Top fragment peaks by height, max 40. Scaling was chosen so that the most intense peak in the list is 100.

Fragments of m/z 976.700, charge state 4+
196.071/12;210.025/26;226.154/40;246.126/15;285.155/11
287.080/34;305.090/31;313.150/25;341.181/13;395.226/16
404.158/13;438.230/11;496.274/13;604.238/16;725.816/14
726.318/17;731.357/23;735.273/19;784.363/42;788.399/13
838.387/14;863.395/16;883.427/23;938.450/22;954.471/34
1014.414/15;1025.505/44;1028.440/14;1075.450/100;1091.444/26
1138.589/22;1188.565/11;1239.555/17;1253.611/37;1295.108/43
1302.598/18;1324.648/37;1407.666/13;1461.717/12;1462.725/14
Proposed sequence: GSC[+57.0215]VEAM[+15.9949]KPDPKPDGLSEHYDIHADIAAVC[+57.0215]QTFTK [moderate] / GSC[+57.0215]VEAMKPDPKP[+15.9949]DGLSEHYDIHADIAAVC[+57.0215]QTFTK [very low]
These differ only in where the modification sits.
Source protein: Albumin 1 (alb1, P21848)
Protein's organism: Salmo salar
Peak annotations (top candidate):
1025.505	y9
784.363	y6
226.154	int(KP)
1253.611	y11
1324.648	y12
954.471	y8
287.080	b3-H2O
305.090	b3
1091.444	b10
731.357	y13 2+
883.427	y7
938.450	y25 3+
1138.589	y10
604.238	b6
863.395	y23 3+
395.226	y3
1462.725	y13 isotope
341.181	int(KPD)
404.158	b4
496.274	y4
1461.717	y13
1188.565	y21 2+
438.230	int(KPDP)

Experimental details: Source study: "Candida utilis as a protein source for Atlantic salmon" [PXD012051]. The material is from Salmo salar. Sample conditions: material: blood plasma. The protease here was trypsin. The mass spectrometer was Q Exactive.